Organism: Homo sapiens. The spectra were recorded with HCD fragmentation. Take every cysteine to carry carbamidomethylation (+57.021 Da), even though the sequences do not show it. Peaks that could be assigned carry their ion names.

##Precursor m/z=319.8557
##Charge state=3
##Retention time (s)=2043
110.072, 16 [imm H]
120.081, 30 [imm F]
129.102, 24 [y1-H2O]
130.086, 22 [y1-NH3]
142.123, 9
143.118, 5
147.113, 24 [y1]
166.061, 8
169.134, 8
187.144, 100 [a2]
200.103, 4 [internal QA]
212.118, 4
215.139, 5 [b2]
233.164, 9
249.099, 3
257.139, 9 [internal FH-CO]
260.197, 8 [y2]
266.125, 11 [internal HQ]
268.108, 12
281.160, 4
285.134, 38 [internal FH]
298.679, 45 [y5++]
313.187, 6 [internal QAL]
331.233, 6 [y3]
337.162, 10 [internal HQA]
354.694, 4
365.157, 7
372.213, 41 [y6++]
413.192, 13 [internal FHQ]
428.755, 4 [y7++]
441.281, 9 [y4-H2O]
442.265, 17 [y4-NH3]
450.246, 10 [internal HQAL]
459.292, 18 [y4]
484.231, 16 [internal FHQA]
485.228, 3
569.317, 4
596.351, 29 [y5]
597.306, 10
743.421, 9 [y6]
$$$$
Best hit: TIFHQALK
Confidence: 0.99
Other candidates: n/a
Mods: none
Error: +1.0 ppm
Protein: Small ribosomal subunit protein uS7m (MRPS7, Q9Y2R9)
Species: Homo sapiens
Stretches of unproven order: none